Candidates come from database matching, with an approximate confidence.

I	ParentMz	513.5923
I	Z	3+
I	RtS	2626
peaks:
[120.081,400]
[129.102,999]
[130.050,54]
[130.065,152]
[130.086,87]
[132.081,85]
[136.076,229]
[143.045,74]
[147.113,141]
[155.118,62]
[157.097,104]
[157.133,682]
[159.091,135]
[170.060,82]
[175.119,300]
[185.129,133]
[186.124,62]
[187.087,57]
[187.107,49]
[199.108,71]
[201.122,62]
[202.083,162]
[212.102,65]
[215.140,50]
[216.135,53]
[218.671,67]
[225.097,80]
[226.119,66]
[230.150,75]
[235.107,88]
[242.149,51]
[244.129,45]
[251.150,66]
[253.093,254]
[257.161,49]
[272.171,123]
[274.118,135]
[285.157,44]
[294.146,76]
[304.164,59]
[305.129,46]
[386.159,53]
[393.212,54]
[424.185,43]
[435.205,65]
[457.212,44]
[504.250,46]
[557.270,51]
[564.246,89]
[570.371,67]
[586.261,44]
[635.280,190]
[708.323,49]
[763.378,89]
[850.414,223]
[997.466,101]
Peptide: AIGVSNFSKAEMER 99%
Chemical formula: C65H107N19O22S
Theoretical neutral mass: 1537.7559 Da
Matched intensity: 38%
Bond coverage: 10 of 13
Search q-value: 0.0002
Assigned peaks:
120.081	Imm-F
157.133	a2
175.119	y1
185.129	b2
226.119	GVS-18 internal
242.149	b3
244.129	GVS internal
274.118	y4-17(2+)
304.164	y2
435.205	y3
564.246	y4
635.280	y5
763.378	y6
850.414	y7
997.466	y8

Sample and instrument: The sample: material: conidial surface peptides (trypsin shaving); medium: potato dextrose agar. For digestion, trypsin was used. Acquisition was done on Q Exactive HF.